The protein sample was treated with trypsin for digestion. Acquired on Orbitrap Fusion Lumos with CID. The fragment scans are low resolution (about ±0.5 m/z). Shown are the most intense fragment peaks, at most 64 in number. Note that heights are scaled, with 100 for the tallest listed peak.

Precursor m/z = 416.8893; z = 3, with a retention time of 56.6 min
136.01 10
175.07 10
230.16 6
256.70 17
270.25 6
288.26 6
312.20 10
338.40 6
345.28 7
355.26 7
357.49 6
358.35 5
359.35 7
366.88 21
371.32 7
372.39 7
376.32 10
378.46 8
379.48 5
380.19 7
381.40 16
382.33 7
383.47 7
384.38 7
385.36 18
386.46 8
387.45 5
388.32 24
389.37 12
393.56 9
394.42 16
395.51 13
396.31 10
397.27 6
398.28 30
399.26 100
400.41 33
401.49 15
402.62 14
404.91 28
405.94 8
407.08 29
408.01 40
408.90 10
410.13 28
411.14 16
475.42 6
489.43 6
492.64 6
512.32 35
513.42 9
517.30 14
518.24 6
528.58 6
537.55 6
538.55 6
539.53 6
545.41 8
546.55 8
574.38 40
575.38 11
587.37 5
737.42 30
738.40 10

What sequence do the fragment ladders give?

The precursor has m/z 416.8893 and charge 3+, which gives a neutral mass of 1247.646 Da.

y ladder, read from the C-terminal end, beginning with water plus a proton (19.018):
y1 175.07: +156.05 = R
y2 312.20: +137.13 = H
y3 399.26: +87.06 = S
y4 512.32: +113.06 = L/I
The whole peptide (MH+) lies 736.33 above the last y ion, matching unidentified residues

b series from the N-terminal end, starting value H+ (1.007):
b2 388.32: +387.31 = a gap, perhaps A + S, or G + T, after taking off the terminal +229.16
b3 517.30: +128.98 = E
b4 574.38: +57.08 = G
b5 737.42: +163.04 = Y

Putting the steps together: [387.31 Da]EGYLSHR. This is not a full sequence. Any L could be I.

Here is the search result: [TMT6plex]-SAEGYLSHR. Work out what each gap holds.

The gap of 387.31 is [TMT6plex]-SA, calculated 387.232.
Peptide mass: 1247.646 Da (calculated).

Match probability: 99%
Interpreted peaks: imm Y at 136.01 | y1 at 175.07 | y4^2 at 256.70 | y2 at 312.20 | y5^2 at 338.40 | y6^2 at 366.88 | b2 at 388.32 | y3 at 399.26 | y3 isotope at 400.41 | a3 at 489.43 | y4 at 512.32 | y4 isotope at 513.42 | b3 at 517.30 | b3 isotope at 518.24 | b4 at 574.38 | b4 isotope at 575.38 | b5 at 737.42 | b5 isotope at 738.40